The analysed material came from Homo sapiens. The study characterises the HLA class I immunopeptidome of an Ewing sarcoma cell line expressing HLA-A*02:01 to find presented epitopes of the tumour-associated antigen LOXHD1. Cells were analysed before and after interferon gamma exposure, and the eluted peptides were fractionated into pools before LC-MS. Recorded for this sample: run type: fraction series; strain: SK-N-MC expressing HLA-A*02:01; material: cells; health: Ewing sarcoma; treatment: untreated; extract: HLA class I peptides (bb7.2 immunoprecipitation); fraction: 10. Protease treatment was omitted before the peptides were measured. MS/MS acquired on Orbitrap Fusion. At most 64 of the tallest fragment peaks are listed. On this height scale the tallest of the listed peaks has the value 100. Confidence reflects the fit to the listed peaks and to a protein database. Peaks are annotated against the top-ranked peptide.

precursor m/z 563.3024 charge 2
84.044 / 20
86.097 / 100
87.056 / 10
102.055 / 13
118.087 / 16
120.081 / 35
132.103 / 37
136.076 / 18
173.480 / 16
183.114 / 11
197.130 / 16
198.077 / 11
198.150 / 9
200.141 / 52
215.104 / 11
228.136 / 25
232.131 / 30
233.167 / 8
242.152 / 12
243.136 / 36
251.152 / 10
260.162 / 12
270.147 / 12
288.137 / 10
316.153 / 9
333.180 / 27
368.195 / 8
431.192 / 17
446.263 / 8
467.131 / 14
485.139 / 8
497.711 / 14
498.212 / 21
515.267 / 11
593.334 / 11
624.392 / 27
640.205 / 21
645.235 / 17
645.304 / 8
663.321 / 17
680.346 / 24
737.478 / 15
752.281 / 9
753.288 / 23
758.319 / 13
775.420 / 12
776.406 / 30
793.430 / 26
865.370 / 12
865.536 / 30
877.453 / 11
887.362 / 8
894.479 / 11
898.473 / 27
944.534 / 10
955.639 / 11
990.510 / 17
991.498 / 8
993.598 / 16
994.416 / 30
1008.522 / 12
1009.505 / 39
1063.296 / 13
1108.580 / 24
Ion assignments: 118.087 y(1) +V; 232.131 y(2) +N; 333.180 y(3) +T; 446.263 y(4) +I; 593.334 y(5) +F; 898.473 y(8) +GTF; 228.136 b(2) +NL; 680.346 b(6); 793.430 b(7) +I; 894.479 b(8) +T; 1008.522 b(9) +N; 215.104 y(2)-NH3; 316.153 y(3)-NH3; 368.195 b(4)-H2O; 515.267 b(5)-H2O; 663.321 b(6)-NH3; 775.420 b(7)-H2O; 776.406 b(7)-NH3; 877.453 b(8)-NH3; 990.510 b(9)-H2O; 991.498 b(9)-NH3; 87.056 a(1); 200.141 a(2); 86.097 immonium L/I; 120.081 immonium F
Sequence: NLGTFFITNV
Est. probability: 99%
Could also be: none in contention
Monoisotopic mass: 1124.5866 Da
Share of listed intensity explained: 46%
Protein: BBSome complex member BBS5 (BBS5, Q8N3I7)
Location: 176-185
Order not shown by the fragments: N1-L2, G3-F5
Probably co-isolated: HLLLFLQQL, charge 2, m/z 562.85; its peaks: 132.103 y(1); 251.152 b(2); 260.162 y(2); 624.392 b(5); 737.478 b(6); 865.536 b(7); 993.598 b(8)